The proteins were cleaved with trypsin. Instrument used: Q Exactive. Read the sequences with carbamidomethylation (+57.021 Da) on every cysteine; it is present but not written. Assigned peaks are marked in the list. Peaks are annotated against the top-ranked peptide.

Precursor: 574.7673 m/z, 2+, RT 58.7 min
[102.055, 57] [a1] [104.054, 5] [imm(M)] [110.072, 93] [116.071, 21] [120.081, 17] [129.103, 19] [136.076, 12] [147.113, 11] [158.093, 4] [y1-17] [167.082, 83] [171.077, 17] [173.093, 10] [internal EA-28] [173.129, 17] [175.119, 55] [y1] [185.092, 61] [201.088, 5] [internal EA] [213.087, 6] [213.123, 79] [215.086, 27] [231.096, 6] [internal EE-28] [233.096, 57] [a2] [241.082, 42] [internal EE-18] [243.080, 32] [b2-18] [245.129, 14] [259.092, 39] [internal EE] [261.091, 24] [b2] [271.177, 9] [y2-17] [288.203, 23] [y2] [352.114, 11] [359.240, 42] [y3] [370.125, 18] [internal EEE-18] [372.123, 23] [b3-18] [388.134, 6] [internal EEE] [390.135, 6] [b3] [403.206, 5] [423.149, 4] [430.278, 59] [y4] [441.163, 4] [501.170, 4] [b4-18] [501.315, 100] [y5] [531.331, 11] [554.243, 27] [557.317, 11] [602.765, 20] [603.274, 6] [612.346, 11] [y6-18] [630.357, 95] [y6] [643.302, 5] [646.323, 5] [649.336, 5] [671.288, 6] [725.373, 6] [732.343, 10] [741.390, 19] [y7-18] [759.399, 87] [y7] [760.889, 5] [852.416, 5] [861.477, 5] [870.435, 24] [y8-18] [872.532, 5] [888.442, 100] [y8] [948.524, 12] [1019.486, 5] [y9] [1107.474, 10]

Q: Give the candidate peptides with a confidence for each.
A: EMEEEAAALR
Probability correct: 99%